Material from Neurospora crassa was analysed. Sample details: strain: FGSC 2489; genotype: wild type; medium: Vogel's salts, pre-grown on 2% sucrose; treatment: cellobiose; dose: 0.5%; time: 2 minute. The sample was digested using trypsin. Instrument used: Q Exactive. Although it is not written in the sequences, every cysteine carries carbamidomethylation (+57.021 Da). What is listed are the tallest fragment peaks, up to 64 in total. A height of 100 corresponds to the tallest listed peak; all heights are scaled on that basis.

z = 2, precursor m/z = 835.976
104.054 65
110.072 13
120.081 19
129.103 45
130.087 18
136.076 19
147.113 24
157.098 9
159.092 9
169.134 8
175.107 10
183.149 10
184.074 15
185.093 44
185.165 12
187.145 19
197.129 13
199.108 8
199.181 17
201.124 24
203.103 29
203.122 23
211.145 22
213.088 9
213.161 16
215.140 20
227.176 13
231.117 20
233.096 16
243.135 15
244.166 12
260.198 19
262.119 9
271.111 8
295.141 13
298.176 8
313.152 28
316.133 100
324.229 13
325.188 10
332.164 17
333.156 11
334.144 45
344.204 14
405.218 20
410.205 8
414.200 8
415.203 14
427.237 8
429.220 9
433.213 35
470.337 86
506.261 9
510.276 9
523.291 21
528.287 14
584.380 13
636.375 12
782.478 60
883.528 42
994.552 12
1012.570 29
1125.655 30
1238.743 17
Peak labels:
147.113  y1 +K
260.198  y2 +I
470.337  y4 +PL
584.380  y5 +N
782.478  y7 +PT
883.528  y8 +T
1012.570  y9 +E
1125.655  y10 +L
1238.743  y11 +L
203.103  b2 +TT
334.144  b3 +M
433.213  b4 +V
129.103  y1-H2O
130.087  y1-NH3
994.552  y9-H2O
185.093  b2-H2O
316.133  b3-H2O
415.203  b4-H2O
528.287  b5-H2O
175.107  a2
405.218  a4
183.149  internal-PL-CO
185.165  internal-VL-CO
199.108  internal-TP
199.181  internal-LL-CO
203.122  internal-MV-CO
211.145  internal-PL
213.161  internal-VL
215.140  internal-LE-CO
227.176  internal-LL
231.117  internal-MV
233.096  internal-TM
243.135  internal-LE
295.141  internal-PTN-H2O
313.152  internal-PTN
324.229  internal-PLI
325.188  internal-NPL
332.164  internal-TMV
344.204  internal-MVL
410.205  internal-PTNP
414.200  internal-TPTN
523.291  internal-PTNPL
636.375  internal-PTNPLI
104.054  imm M
Rank 1: TTMVLLETPTNPLIK - very strong
Modified residues: none
Theoretical neutral mass: 1669.9324 Da
Explained intensity: 82%
Bonds covered: 11 of 14
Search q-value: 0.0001
Protein: Cystathionine beta-lyase (met-2, Q1K8G0)